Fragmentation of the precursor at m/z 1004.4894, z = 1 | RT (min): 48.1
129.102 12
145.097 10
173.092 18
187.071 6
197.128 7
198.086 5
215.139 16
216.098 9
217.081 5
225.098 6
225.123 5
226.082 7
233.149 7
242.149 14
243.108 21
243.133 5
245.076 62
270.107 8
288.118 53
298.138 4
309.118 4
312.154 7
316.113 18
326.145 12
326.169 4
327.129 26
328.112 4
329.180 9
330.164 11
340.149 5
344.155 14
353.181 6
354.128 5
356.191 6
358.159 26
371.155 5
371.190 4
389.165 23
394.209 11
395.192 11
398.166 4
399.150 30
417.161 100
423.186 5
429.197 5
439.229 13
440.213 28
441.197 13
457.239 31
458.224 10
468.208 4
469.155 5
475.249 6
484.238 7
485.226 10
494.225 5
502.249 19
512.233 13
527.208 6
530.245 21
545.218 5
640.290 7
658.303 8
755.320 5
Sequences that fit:
  TADEIQNTL (very strong, 99%)
Molecular formula: C41H69N11O18
Error: -0.1 ppm
Bond coverage: 6 of 8
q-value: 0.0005
Protein match: Proteasomal ubiquitin receptor ADRM1 (ADRM1, Q16186)
Protein's organism: Homo sapiens
Neutral mass: 1003.482 Da
Residues the ladder does not order: T1-A2, T8-L9
Annotation: 145.097 is a2, 173.092 is b2, 215.139 is y2-H2O, 233.149 is y2, 288.118 is b3, 316.113 is internal ADE, 326.145 is internal QNT-H2O, 329.180 is y3-H2O, 340.149 is internal DEI-H2O, 344.155 is internal QNT, 353.181 is internal EIQ-H2O, 356.191 is internal IQN, 358.159 is internal DEI, 371.190 is internal EIQ, 389.165 is a4, 399.150 is b4-H2O, 417.161 is b4, 429.197 is internal ADEI, 457.239 is y4-H2O, 458.224 is y4-NH3, 475.249 is y4, 502.249 is a5, 512.233 is b5-H2O, 530.245 is b5, 640.290 is b6-H2O, 658.303 is b6, 755.320 is b7-NH3

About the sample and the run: This sample is of Homo sapiens origin. The sample: strain: C8166; material: T cell line cells; treatment: uninfected; extract: HLA class I-bound peptides (W6/32 immunoprecipitation). Digestion: none; peptides measured without protease treatment. Instrument used: Orbitrap Fusion Lumos.